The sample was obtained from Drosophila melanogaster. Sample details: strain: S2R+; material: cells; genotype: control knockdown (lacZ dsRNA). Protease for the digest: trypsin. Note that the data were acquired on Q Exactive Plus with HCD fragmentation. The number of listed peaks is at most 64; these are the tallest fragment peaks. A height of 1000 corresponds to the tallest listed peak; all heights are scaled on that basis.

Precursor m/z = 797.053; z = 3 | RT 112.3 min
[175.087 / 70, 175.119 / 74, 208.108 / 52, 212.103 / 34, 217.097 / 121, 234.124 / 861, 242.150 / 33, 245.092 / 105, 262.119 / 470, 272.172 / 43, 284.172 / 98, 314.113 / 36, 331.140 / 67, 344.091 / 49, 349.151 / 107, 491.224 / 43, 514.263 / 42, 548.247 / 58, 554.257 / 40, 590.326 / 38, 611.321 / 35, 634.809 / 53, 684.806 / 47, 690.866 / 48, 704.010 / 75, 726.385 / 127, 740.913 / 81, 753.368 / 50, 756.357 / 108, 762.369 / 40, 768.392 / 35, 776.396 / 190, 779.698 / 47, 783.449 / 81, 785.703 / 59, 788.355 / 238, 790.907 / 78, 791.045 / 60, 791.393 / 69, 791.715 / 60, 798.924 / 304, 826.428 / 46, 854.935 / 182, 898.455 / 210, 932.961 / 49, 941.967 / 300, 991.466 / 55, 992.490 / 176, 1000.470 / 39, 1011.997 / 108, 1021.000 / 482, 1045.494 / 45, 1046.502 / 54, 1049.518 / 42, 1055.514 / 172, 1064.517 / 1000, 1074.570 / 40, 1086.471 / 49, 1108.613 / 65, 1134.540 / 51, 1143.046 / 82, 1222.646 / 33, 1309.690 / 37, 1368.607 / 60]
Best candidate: NFSGTSSGAEAASNPLDRITEHK 99%
Modified residues: none; Molecular formula: C99H157N31O38; Backbone bonds with an ion: 16 of 22; Source protein: Rab3 GTPase-activating protein catalytic subunit (Rab3GAP1, Q9VQ26); Neutral mass: 2388.137 Da
Ions assigned: 212.103 is NP internal, 234.124 is a2, 245.092 is b2-17, 262.119 is b2, 284.172 is y2, 331.140 is b3-18, 349.151 is b3, 514.263 is y4, 690.866 is y12(2+), 726.385 is y13(2+), 783.449 is y6, 790.907 is y14(2+), 791.045 is precursor-18(3+), 826.428 is y15(2+), 854.935 is y16(2+), 898.455 is y17(2+), 932.961 is y18-18(2+), 941.967 is y18(2+), 992.490 is y19(2+), 1011.997 is y20-18(2+), 1021.000 is y20(2+), 1055.514 is y21-18(2+), 1064.517 is y21(2+), 1108.613 is y9, 1222.646 is y10, 1309.690 is y11